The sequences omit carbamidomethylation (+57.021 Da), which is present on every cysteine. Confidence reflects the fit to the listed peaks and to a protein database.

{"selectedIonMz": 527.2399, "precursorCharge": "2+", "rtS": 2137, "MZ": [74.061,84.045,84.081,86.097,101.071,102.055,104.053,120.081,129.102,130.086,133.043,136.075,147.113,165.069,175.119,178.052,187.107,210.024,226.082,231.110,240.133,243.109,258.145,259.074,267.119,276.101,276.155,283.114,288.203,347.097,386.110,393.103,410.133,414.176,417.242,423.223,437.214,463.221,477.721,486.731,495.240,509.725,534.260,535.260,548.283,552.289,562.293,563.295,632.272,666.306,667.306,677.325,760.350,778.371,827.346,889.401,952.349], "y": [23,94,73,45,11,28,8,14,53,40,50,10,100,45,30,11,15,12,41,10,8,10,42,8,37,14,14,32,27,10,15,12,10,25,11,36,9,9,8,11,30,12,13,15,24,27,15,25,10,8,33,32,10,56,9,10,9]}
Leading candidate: M[Oxidation]QTEMELR
Conf.: 99%
Could also be: none in contention
PTMs: oxidation on M1 | Calculated mass: 1052.4631 Da | Mass error: +2.1 ppm | Intensity explained: 32% | Bond coverage: 6 of 7 | From protein: Histone-lysine N-methyltransferase Smyd1 (Smyd1, P97443) | Residues: 442-449
Assigned peaks: Imm-T = 74.061 | Imm-E-H2O = 84.045 | Imm-L/I = 86.097 | Imm-Q = 101.071 | Imm-E = 102.055 | Imm-M = 104.053 | y1 = 175.119 | b2-NH3 = 259.074 | b2 = 276.101 | y2 = 288.203 | y3 = 417.242 | precursor-CH4SO^2 = 495.240 | y4 = 548.283 | y5 = 677.325 | y6 = 778.371 | y7-NH3 = 889.401

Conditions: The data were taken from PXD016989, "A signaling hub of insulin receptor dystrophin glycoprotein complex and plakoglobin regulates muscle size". Sampled organism(s): Mus musculus. The sample: extract: anion exchange (Resource Q) protein complex fraction, SDS-PAGE lane in-gel digest. Proteolysis: trypsin. The instrument was Q Exactive, and the fragmentation method was HCD.